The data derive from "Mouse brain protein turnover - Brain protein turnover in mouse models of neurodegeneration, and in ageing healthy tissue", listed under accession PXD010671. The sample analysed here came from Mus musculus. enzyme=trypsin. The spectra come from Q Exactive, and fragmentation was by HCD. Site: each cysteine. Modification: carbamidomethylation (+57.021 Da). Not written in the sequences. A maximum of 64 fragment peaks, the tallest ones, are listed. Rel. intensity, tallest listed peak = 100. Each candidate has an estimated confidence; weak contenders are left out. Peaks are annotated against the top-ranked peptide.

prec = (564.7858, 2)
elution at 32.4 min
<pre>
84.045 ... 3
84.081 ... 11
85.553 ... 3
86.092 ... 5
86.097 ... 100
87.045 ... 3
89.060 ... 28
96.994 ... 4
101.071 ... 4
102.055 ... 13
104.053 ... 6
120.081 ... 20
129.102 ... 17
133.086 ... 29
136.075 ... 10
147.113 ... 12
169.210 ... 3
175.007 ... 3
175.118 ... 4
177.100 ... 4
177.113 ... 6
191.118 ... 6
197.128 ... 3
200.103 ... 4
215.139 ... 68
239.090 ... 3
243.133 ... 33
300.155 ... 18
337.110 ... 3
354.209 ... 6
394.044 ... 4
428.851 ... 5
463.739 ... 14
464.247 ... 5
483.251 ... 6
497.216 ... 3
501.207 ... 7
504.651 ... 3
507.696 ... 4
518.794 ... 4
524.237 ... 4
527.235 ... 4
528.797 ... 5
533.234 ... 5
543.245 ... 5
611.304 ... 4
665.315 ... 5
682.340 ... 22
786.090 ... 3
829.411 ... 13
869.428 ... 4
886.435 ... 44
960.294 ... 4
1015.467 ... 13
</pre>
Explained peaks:
ion	m/z
imm E-H2O	84.045
imm L/I	86.097
imm Q	101.071
imm E	102.055
imm F	120.081
int(AQ)	200.103
a2	215.139
b2	243.133
b3	300.155
y3	354.209
y4	483.251
y5	611.304
y6-NH3	665.315
y6	682.340
y7	829.411
y8	886.435
y9	1015.467
Putative IDs:
#1 LEGFAQENSK[Label:13C(6)] 0.99
Modified residues: a heavy SILAC label on K10
Calculated mass: 1127.5554 Da
Explained intensity: 61%
Bond coverage: 7 of 9
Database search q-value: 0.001
Precursor neutral mass: 1127.557 Da
Order not shown by the fragments: N8-K10